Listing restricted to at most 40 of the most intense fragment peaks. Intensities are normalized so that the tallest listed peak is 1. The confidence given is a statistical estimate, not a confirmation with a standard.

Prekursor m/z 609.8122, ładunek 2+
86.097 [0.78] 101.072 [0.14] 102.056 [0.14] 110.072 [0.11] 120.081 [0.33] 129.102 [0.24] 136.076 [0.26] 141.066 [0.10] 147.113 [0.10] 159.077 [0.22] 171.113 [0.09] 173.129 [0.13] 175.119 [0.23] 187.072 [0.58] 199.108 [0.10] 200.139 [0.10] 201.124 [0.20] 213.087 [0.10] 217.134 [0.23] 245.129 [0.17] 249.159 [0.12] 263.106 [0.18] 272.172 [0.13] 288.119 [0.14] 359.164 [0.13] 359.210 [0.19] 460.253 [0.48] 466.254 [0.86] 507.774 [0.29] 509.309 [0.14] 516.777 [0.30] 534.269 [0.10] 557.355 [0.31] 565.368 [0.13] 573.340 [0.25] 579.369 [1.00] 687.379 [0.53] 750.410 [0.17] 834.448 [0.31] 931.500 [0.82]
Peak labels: 466.254 [y8++], 931.500 [y8+], 86.097 [immonium L/I], 187.072 [b2+], 687.379 [y6+], 460.253 [y4+], 120.081 [immonium F], 834.448 [y7+], 516.777 [y9++], 507.774 [y9-H2O++], 573.340 [y5+], 217.134 [internal PF-CO], 175.119 [y1+], 159.077 [a2+], 245.129 [internal PF], 102.056 [immonium E], 288.119 [b3+], 272.172 [y2+], 199.108 [internal TP], 171.113 [internal TP-CO]
Peptide: GETPFNITSPR - confident, 99%
Modifications: none | Calculated monoisotopic mass: 1217.6041 Da | Precursor error: +4.8 ppm | Share of listed intensity explained: 64% | Backbone bonds with an ion: 8 of 10 | Order not shown by the fragments: G1-E2, T8-S9

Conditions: The peptides result from digestion with trypsin. Peptides were fragmented with HCD and the spectra were recorded on Q Exactive.